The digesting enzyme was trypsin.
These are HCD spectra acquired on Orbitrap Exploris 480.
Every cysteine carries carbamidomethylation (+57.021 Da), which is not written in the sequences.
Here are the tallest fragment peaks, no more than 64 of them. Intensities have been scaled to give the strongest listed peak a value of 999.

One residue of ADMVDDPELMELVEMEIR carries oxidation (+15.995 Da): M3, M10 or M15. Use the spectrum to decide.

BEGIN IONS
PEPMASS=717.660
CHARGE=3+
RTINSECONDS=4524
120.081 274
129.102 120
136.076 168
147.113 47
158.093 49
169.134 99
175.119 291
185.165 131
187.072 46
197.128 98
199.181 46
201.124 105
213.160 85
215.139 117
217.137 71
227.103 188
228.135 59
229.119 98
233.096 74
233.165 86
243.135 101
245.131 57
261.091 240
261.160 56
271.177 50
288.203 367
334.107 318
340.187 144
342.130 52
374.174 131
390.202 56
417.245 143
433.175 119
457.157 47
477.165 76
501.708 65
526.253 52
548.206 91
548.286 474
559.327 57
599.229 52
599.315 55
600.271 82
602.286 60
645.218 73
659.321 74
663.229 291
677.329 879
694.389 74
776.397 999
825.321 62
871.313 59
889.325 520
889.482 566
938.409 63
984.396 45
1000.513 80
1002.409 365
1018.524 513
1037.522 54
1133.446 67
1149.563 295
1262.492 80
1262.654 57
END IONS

When tested against b3 at 334.107, b8 at 889.325 and b9 at 1002.409, the placement at M3 holds and the placement at M10 does not. The ions y5 at 677.329, y6 at 776.397 and y7 at 889.482 fit M3 and not M15. Position of the modification: M3. Written out: ADM[+15.9949]VDDPELMELVEMEIR.

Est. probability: 0.99
Fragment ions:
175.119	y1
288.203	y2
417.245	y3
548.286	y4
677.329	y5
776.397	y6
889.482	y7
1018.524	y8
1149.563	y9
1262.654	y10
187.072	b2
334.107	b3
433.175	b4
548.206	b5
663.229	b6
889.325	b8
1002.409	b9
1133.446	b10
1262.492	b11
158.093	y1-NH3
271.177	y2-NH3
659.321	y5-H2O
1000.513	y8-H2O
599.229	b6-CH4SO
645.218	b6-H2O
825.321	b8-CH4SO
871.313	b8-H2O
938.409	b9-CH4SO
984.396	b9-H2O
185.165	LV-CO internal
201.124	VE-CO internal
213.160	LV internal
215.139	EL-CO internal
217.137	LM-CO internal
227.103	PE internal
229.119	VE internal
233.096	ME-CO internal
243.135	EL internal
245.131	LM internal
261.091	ME internal
340.187	PEL internal
342.130	DPE internal
374.174	ELM internal
457.157	DDPE internal
477.165	DM[+15.9949]VD internal
600.271	PELME internal